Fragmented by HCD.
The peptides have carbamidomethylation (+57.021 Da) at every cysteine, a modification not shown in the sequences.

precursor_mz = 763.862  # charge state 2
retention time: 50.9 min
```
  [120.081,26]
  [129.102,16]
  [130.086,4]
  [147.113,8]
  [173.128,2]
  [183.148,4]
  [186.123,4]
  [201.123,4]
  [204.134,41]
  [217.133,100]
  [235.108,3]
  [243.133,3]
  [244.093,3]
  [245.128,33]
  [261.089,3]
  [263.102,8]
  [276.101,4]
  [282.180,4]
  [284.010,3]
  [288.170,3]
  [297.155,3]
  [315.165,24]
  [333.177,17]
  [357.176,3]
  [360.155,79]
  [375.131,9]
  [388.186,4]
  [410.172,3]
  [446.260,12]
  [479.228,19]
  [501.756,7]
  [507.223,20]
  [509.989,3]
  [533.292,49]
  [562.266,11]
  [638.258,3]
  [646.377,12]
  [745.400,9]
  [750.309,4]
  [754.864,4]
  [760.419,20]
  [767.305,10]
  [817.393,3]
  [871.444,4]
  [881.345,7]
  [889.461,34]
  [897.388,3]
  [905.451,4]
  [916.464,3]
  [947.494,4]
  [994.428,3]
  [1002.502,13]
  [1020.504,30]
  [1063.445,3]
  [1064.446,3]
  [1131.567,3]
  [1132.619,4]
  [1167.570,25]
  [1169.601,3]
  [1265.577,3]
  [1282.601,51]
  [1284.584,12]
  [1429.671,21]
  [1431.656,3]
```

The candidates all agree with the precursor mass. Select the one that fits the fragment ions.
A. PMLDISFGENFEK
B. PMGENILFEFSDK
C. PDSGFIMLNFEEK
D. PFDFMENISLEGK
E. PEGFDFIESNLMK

(D)
b and y ions matched in the spectrum: 3 for A, 3 for B, 2 for C, 19 for D and 2 for E.

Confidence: almost certain
Fragment ions: y1 = 147.113; y2 = 204.134; y3 = 333.177; y4 = 446.260; y5 = 533.292; y6 = 646.377; y7 = 760.419; y8 = 889.461; y9 = 1020.504; y10 = 1167.570; y11 = 1282.601; y12 = 1429.671; b2 = 245.128; b3 = 360.155; b4 = 507.223; b5 = 638.258; b6 = 767.305; b7 = 881.345; b8 = 994.428; y1-H2O = 129.102; y1-NH3 = 130.086; y2-H2O = 186.123; y3-H2O = 315.165; y8-H2O = 871.444; y11-NH3 = 1265.577; b9-H2O = 1063.445; b9-NH3 = 1064.446; a2 = 217.133; a4 = 479.228; prec-H2O^2+ = 754.864; internal IS-CO = 173.128; internal IS = 201.123; internal FD-CO = 235.108; internal LE = 243.133; internal EN = 244.093; internal ME = 261.089; internal FD = 263.102; internal ENI = 357.176; internal MEN = 375.131; internal FDF = 410.172; immonium F = 120.081